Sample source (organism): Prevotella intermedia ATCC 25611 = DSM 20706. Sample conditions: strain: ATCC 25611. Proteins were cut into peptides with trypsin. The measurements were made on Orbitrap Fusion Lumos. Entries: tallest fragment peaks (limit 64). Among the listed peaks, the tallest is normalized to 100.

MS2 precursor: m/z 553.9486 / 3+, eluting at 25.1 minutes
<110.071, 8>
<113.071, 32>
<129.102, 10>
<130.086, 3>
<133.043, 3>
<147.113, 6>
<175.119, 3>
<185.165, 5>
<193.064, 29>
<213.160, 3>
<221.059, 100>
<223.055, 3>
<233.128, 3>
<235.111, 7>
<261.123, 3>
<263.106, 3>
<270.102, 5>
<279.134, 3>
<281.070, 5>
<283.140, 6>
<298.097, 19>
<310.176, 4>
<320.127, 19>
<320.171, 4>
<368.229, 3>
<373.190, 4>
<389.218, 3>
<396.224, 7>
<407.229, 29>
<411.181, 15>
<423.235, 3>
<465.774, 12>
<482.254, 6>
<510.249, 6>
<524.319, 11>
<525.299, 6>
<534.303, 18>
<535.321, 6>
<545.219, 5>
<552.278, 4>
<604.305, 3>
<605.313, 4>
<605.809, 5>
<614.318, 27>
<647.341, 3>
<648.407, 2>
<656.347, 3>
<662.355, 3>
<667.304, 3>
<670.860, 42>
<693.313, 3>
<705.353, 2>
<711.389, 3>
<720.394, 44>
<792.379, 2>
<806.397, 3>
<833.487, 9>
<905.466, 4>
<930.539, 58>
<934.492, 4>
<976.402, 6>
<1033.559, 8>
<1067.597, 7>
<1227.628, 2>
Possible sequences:
- GM(diox)VLC(cam)HPGQIKPYK: 85%
Share of listed intensity explained: 81%; Organism: Prevotella intermedia; Precursor neutral mass: 1658.824 Da
Ions assigned:
- immonium H, 110.07
- y1-H2O, 129.10
- y1-NH3, 130.09
- immonium C(cam), 133.04
- y1, 147.11
- internal VL-CO, 185.17
- a2, 193.06
- internal VL, 213.16
- b2, 221.06
- internal PY-CO, 233.13
- internal M(diox)V-CO, 235.11
- internal PY, 261.12
- internal M(diox)V, 263.11
- internal C(cam)H-CO, 270.10
- internal PGQ, 283.14
- internal C(cam)H, 298.10
- y2, 310.18
- b3, 320.13
- internal VLC(cam), 373.19
- y3-H2O, 389.22
- internal PGQI, 396.22
- y3, 407.23
- internal LC(cam)H, 411.18
- y8 2+, 465.77
- internal VLC(cam)H, 510.25
- internal PGQIK, 524.32
- y9 2+, 534.30
- y4, 535.32
- y10-NH3 2+, 605.81
- y10 2+, 614.32
- y5, 648.41
- y11 2+, 670.86
- y12 2+, 720.39
- y7, 833.49
- y8, 930.54
- y9, 1067.60
- y10, 1227.63